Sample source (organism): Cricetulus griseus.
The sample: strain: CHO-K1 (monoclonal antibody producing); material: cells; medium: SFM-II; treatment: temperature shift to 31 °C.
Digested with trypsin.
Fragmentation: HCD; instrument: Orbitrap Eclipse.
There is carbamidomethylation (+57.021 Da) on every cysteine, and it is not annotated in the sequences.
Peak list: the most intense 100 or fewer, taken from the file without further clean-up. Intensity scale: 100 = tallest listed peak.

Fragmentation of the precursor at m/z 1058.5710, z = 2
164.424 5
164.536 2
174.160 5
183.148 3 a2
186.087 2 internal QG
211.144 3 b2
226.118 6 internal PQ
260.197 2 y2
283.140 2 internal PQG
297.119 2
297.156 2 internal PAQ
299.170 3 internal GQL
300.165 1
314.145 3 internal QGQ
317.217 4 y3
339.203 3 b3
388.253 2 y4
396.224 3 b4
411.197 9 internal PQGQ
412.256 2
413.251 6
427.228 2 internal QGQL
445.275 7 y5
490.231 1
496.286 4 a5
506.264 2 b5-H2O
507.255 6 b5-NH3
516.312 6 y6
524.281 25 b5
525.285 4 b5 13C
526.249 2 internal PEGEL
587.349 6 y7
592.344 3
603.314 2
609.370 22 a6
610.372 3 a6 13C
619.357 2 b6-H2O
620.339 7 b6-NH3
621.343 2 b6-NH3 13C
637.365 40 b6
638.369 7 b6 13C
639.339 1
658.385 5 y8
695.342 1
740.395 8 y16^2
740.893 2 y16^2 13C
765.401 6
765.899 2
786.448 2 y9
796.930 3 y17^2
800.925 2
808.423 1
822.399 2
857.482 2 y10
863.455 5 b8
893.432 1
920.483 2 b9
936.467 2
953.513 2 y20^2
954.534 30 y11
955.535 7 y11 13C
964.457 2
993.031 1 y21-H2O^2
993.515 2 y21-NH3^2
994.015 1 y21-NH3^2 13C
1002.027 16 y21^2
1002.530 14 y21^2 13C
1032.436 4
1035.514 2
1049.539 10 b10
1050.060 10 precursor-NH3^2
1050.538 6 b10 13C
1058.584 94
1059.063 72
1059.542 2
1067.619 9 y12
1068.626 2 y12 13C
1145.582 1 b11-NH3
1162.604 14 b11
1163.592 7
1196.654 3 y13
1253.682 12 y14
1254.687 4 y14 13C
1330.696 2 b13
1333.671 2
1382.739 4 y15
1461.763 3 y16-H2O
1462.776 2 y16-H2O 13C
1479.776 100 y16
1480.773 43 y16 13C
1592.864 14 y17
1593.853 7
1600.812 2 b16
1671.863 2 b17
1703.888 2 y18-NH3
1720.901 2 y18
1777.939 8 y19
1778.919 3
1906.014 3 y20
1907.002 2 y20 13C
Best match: LPQGQLPEGELPAQAAAGAGIK
Confidence in the match: 0.99
Not ruled out: n/a
Modifications: none | Precursor error: -2.3 ppm | Bond coverage: 20 of 21 | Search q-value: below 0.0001 | Protein match: Protein AHNAK2 isoform X2 (Ahnak2, A0A9J7FZR3) | Order not fixed by the main ion series: I21-K22